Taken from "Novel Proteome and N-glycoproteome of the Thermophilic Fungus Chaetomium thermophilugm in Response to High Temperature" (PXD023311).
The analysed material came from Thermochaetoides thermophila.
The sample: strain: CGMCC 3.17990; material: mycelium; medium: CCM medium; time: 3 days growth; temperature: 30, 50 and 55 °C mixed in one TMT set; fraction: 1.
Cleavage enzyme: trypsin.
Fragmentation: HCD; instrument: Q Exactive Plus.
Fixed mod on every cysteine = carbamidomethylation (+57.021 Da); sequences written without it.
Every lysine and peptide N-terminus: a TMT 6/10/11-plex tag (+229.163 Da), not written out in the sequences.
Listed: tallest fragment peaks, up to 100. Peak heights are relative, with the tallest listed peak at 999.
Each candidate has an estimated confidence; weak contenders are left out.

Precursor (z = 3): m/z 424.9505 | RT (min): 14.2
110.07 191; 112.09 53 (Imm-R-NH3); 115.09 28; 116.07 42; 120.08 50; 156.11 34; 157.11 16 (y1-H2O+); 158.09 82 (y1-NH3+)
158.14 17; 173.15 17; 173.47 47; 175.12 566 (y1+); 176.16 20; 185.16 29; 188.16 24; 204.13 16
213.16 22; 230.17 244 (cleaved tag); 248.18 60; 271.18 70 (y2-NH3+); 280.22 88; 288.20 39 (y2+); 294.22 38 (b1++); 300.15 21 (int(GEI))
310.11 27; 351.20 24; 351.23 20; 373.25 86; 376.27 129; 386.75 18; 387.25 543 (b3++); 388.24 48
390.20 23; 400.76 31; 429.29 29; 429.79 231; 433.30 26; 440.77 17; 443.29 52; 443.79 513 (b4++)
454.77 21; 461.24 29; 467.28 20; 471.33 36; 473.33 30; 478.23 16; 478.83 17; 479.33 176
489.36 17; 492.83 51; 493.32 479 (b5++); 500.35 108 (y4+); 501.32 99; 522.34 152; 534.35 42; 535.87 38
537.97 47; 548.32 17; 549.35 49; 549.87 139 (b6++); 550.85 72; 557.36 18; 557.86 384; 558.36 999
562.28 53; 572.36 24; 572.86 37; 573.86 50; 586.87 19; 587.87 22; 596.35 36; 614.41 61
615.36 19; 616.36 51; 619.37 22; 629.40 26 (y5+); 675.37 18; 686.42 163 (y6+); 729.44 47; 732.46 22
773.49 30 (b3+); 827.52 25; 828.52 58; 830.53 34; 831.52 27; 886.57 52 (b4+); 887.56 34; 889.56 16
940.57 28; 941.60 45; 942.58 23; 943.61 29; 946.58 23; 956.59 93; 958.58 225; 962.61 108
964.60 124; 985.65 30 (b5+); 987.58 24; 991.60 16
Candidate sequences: {"KGEIVLR": "99%"}
Elemental formula: C52[13C]8H107N13[15N]2O14; Matched intensity: 38%; Cleavages seen: 6 of 6; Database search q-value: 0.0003; Neutral mass: 1271.830 Da; Order taken from the database: none